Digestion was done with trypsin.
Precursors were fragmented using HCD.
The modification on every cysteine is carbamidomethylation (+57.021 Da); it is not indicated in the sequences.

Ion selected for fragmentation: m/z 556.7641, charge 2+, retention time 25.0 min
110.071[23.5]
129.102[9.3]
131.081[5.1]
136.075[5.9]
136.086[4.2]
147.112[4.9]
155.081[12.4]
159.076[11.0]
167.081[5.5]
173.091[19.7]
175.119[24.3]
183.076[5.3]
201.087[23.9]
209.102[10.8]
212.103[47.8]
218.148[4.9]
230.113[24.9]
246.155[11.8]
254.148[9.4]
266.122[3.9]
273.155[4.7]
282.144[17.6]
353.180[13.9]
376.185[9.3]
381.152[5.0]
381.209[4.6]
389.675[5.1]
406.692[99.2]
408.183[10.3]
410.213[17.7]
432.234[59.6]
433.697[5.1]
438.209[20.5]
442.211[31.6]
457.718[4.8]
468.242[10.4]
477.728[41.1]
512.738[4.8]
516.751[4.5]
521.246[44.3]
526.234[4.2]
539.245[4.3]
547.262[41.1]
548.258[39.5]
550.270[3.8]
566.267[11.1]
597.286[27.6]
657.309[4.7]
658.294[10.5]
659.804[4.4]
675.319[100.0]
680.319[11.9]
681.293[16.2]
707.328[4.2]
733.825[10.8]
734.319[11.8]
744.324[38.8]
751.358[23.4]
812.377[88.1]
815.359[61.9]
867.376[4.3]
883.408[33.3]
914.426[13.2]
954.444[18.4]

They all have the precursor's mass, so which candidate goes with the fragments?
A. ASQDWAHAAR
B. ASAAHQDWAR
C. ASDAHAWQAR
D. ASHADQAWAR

Candidate B: ASAAHQDWAR. The b and y ions that match come to 7 for A, 18 for B, 7 for C and 9 for D.

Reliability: firm, 99%
Explained peaks: 110.071 imm(H); 131.081 a2; 159.076 b2; 175.119 y1; 209.102 int(AH); 212.103 b3-H2O; 230.113 b3; 246.155 y2; 266.122 int(HQ); 381.152 int(HQD); 406.692 y6++; 410.213 a5; 432.234 y3; 433.697 y7-NH3++; 438.209 b5; 442.211 y7++; 477.728 y8++; 521.246 y9++; 547.262 y4; 566.267 b6; 657.309 y5-H2O; 658.294 y5-NH3; 675.319 y5; 681.293 b7; 812.377 y6; 867.376 b8; 883.408 y7; 954.444 y8